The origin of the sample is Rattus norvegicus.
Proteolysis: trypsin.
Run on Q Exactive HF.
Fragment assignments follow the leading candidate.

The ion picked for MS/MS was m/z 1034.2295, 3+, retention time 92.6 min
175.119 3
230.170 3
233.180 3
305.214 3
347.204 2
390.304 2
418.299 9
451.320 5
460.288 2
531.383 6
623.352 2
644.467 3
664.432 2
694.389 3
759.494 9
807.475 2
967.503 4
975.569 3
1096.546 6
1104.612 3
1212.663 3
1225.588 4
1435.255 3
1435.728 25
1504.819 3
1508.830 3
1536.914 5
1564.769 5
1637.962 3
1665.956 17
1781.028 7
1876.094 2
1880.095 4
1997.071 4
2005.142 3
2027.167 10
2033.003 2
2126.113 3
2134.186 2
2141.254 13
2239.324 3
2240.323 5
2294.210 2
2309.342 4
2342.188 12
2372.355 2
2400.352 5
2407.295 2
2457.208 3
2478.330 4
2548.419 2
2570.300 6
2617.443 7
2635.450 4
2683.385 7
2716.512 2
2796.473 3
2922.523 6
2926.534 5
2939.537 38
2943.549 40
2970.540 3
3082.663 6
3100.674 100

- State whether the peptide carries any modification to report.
  Yes, namely a TMTpro tag on the N-terminus, a TMTpro tag on K8 and carbamidomethylation on C14.

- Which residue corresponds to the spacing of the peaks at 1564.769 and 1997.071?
  Gap: 432.302 | Match: lysine (K) with a TMTpro tag | Residue mass: 432.302

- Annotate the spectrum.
  y1 +R	175.119
y3 +TA	347.204
y4 +L	460.288
y5 +Y	623.352
y6 +A	694.389
y7 +L	807.475
y8 +C(cam)	967.503
y9 +E	1096.546
y10 +E	1225.588
y12 +PL	1435.728
y13 +E	1564.769
y14 +K(tmtpro)	1997.071
y15 +E	2126.113
y17 +SE	2342.188
y18 +D	2457.208
y19 +L	2570.300
y20 +I	2683.385
b1 +(tmtpro)-L	418.299
b2 +I	531.383
b3 +L	644.467
b4 +D	759.494
b6 +SE	975.569
b7 +E	1104.612
b8 +K(tmtpro)	1536.914
b9 +E	1665.956
b11 +PL	1876.094
b12 +E	2005.142
b13 +E	2134.186
b14 +C(cam)	2294.210
b15 +L	2407.295
b16 +A	2478.330
a1	390.304
a9	1637.962
precursor	3100.674
whole tag	305.214

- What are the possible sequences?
  (tmtpro)-LILDSEEK(tmtpro)EPLEEC(cam)LAYLTAR
Confidence: 0.99

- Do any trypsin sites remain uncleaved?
  1, located after K8.

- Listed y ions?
  y1, y3, y4, y5, y6, y7, y8, y9, y10, y12, y13, y14, y15, y17, y18, y19 and y20.